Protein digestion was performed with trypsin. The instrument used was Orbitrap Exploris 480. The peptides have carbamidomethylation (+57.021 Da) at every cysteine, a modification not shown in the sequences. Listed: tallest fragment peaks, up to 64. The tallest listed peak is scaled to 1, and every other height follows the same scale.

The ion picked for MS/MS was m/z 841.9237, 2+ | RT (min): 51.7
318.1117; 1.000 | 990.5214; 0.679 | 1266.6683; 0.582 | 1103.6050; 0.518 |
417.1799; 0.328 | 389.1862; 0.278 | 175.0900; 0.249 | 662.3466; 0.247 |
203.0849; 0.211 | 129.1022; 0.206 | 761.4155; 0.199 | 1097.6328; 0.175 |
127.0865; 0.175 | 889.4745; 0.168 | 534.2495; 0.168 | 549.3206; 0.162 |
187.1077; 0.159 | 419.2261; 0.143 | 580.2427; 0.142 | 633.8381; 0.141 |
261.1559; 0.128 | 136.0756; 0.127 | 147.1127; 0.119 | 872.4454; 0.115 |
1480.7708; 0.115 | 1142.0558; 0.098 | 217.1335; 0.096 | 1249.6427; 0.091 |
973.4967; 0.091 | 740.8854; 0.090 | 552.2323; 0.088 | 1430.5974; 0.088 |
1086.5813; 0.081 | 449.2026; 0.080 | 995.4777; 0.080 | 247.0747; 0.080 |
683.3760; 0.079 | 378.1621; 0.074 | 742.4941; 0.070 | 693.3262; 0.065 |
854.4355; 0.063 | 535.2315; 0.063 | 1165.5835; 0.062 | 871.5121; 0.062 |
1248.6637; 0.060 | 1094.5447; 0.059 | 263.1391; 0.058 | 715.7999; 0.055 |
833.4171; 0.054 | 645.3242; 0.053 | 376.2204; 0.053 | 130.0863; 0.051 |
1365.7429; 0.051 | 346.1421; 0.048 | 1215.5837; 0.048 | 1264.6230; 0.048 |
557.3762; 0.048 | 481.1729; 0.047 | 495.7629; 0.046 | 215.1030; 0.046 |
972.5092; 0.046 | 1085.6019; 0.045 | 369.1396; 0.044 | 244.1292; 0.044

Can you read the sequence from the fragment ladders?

The 2+ precursor ion, m/z 841.9237, has neutral mass 1681.833 Da.

We read the y series from the C-terminus, starting from water plus a proton (19.018):
y1 147.1127: +128.0949 = K
y2 261.1559: +114.0432 = N
y4 419.2261: +158.0702 = maybe A + S, or G + T; order not shown
y5 534.2495: +115.0234 = D
y6 662.3466: +128.0971 = K
y7 761.4155: +99.0689 = V
y8 889.4745: +128.0590 = Q
y9 990.5214: +101.0469 = T
y10 1103.6050: +113.0836 = L/I
y11 1266.6683: +163.0633 = Y
y12 1365.7429: +99.0746 = V
y13 1480.7708: +115.0279 = D
Last y ion to MH+: 202.07 = maybe A + M, or D + S; order not shown

We read the b series from the N-terminus, starting from a proton (1.007):
b2 203.0849: +202.0776 = maybe A + M, or D + S, or T + T; order not shown
b3 318.1117: +115.0268 = D
b4 417.1799: +99.0682 = V
b5 580.2427: +163.0628 = Y
b6 693.3262: +113.0835 = L/I
b ion 1264.6230: +571.2968 = residues not identified by this step

Reading, N- to C-terminus: <202.0776>DVYLTQVKD<158.0702>NK (unresolved stretches are given as masses). I and L are not distinguished.

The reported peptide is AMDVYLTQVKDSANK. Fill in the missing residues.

Gap 202.0776 -> AM (202.078)
Gap 158.0702 -> SA (158.069)
Whole peptide: calculated 1681.835 Da, measured 1681.833.

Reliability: firm, 99%
Fragment assignments: y1-H2O at 129.1022, y1-NH3 at 130.0863, Y immonium at 136.0756, y1 at 147.1127, a2 at 175.0900, internal DV-CO at 187.1077, b2 at 203.0849, internal DV at 215.1030, y2-NH3 at 244.1292, internal MD at 247.0747, y2 at 261.1559, internal VY at 263.1391, b3 at 318.1117, internal MDV at 346.1421, internal VYL at 376.2204, a4 at 389.1862, b4 at 417.1799, y4 at 419.2261, y9 2+ at 495.7629, y5 at 534.2495, b5 at 580.2427, y11 2+ at 633.8381, y6-NH3 at 645.3242, y6 at 662.3466, y12 2+ at 683.3760, b6 at 693.3262, y13 2+ at 740.8854, y7 at 761.4155, prec-NH3 2+ at 833.4171, y8-NH3 at 872.4454, y8 at 889.4745, y9-H2O at 972.5092, y9-NH3 at 973.4967, y9 at 990.5214, y10-H2O at 1085.6019, y10-NH3 at 1086.5813, y10 at 1103.6050, y11-H2O at 1248.6637, y11-NH3 at 1249.6427, b11 at 1264.6230, y11 at 1266.6683, y12 at 1365.7429, y13 at 1480.7708